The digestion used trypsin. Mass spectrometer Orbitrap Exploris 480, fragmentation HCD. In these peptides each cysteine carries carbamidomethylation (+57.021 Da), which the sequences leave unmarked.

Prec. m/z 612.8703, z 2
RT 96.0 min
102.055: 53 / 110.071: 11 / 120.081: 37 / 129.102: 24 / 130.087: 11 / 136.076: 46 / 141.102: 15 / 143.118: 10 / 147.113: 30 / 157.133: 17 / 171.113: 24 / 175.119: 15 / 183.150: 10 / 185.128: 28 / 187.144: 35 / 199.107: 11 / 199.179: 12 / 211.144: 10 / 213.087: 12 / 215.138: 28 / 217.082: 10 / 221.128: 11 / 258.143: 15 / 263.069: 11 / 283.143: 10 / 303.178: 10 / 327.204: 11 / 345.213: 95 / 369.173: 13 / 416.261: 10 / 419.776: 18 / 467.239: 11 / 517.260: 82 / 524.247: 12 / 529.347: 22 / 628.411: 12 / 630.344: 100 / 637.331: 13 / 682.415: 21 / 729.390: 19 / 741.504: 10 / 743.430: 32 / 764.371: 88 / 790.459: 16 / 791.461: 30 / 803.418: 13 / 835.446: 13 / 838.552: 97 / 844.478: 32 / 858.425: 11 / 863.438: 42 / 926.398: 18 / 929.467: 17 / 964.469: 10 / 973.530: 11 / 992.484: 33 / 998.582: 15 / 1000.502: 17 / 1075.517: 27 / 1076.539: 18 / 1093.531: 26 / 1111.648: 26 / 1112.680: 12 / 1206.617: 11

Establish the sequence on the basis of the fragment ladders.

The precursor has m/z 612.8703 and charge 2+, which gives a neutral mass of 1223.726 Da.

y series, C-terminal end first, starting from the mass of water plus a proton (19.018):
y1 175.119: +156.101 = R
y ion 303.178: +128.059 = possibly Q, or A + G (order not shown)
y ion 416.261: +113.083 = L/I
y ion 529.347: +113.086 = L/I
y ion 628.411: +99.064 = V
y ion 741.504: +113.093 = L/I
y ion 838.552: +97.048 = P
y ion 1111.648: +273.096 = possibly C(+57.02) + L/I, or S + W (order not shown)
Delta mass, final y ion to intact peptide (MH+): 113.09 = L/I

b ladder, read from the N-terminal end, beginning with a proton (1.007):
b2 171.113: +170.106 = possibly A + V, or G + L/I (order not shown)
b3 258.143: +87.030 = S

Between the cleavages of b 171.113 and y 1111.648, by the precursor mass: 57.02 = G
Between the cleavages of b 258.143 and y 838.552, by the precursor mass: 129.05 = E

That gives LGSEPLVLL(128.059 Da)R; these steps do not settle the rest. Leu and Ile weigh the same, so both are written L.

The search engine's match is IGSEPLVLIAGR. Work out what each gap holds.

Gap 128.059 -> AG (128.059)
Total: 1223.724 Da calculated, 1223.726 Da from the precursor.

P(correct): 0.99
What each peak is: 175.119 [y(1)] | 303.178 [y(3)] | 416.261 [y(4)] | 529.347 [y(5)] | 628.411 [y(6)] | 741.504 [y(7)] | 838.552 [y(8)] | 419.776 [y(8)^2+] | 1111.648 [y(11)] | 171.113 [b(2)] | 258.143 [b(3)] | 369.173 [b(4)-H2O] | 791.461 [b(8)-H2O] | 143.118 [a(2)] | 102.055 [Imm-E]
Probably mixed in: YFRPAEVETLLGDPTK/3 at m/z 612.66, with 147.113 [y(1)] | 345.213 [y(3)] | 467.239 [b(3)] | 517.260 [y(5)] | 630.344 [y(6)] | 743.430 [y(7)] | 764.371 [b(6)] | 844.478 [y(8)] | 863.438 [b(7)] | 992.484 [b(8)] | 1093.531 [b(9)] | 1206.617 [b(10)]